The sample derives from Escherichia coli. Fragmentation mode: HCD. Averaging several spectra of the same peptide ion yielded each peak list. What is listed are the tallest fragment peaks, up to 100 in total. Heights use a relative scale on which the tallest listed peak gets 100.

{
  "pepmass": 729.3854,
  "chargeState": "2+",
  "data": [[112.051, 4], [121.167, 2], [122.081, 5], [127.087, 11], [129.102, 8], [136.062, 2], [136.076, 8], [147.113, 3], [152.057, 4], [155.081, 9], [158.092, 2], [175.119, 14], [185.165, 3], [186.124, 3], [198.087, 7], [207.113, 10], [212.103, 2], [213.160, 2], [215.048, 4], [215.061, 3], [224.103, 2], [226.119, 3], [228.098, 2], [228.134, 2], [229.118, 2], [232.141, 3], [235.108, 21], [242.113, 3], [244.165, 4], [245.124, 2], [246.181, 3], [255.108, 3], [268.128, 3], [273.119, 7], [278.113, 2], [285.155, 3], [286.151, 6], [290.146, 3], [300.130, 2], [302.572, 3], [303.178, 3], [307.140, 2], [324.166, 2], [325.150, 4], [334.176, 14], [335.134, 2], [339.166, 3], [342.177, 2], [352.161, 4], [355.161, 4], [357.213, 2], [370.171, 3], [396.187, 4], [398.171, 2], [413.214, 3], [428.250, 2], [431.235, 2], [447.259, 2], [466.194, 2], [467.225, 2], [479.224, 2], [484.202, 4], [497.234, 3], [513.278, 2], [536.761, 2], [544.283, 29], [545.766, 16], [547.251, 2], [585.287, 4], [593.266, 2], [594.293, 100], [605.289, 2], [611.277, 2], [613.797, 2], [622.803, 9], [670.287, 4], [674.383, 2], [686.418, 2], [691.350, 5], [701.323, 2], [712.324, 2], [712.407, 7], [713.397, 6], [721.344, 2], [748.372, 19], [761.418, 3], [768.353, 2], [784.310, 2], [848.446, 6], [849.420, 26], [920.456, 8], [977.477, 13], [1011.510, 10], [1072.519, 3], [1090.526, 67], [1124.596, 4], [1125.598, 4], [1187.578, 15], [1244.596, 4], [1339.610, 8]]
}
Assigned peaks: {"y(1)": 147.11, "y(2)": 244.17, "y(7)": 674.38, "y(8)": 761.42, "y(9)": 848.45, "y(10)": 1011.51, "y(11)": 1124.60, "b(2)": 235.11, "b(3)": 334.18, "b(4)": 447.26, "y(1)-H2O": 129.10, "a(2)": 207.11, "imm. Y": 136.08, "y(11) isotope": 1125.60}
Leading candidate: AYVIYSSGSTGKPK
P(correct): 90%
Elemental formula: C66H104N16O21
Theoretical neutral mass: 1456.7562 Da
Intensity explained: 15%
Bond coverage: 8 of 13